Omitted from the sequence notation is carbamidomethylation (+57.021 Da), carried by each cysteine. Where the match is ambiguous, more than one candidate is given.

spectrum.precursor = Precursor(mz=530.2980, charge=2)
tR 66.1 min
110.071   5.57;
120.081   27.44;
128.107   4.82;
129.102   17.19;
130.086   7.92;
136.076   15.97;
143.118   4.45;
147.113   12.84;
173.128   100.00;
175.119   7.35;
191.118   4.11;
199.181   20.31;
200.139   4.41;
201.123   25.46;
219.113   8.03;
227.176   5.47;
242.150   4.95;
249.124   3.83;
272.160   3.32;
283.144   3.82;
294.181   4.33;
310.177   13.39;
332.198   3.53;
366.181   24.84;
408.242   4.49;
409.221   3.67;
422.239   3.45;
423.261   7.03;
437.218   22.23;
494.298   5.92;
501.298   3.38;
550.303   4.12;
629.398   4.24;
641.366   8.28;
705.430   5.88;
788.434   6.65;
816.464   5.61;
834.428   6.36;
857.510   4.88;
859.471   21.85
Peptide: TVAFFAIYK
Probability: 99%
Other possibilities: nothing close
Modified residues: none
Elemental formula: C54H78N10O12
Precursor error: +1.3 ppm
Bond coverage: 7 of 8
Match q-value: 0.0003
Source protein: Phosphoenolpyruvate synthase (GQ588_12125, A0A857DLT3)
Organism: Dehalobacter restrictus
Peak annotations: 120.081 imm(F), 129.102 y1-18, 130.086 y1-17, 136.076 imm(Y), 147.113 y1, 173.128 a2, 191.118 AF-28 internal, 201.123 b2, 219.113 AF internal, 272.160 b3, 310.177 y2, 332.198 FAI internal, 366.181 AFF internal, 423.261 y3, 437.218 AFFA internal, 494.298 y4, 641.366 y5, 788.434 y6, 859.471 y7

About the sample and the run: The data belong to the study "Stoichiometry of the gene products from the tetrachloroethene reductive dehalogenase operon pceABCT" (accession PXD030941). Organism: Dehalobacter restrictus. Enzymatic digestion was performed using trypsin. Tandem mass spectra were obtained on Orbitrap Exploris 480 by means of HCD fragmentation.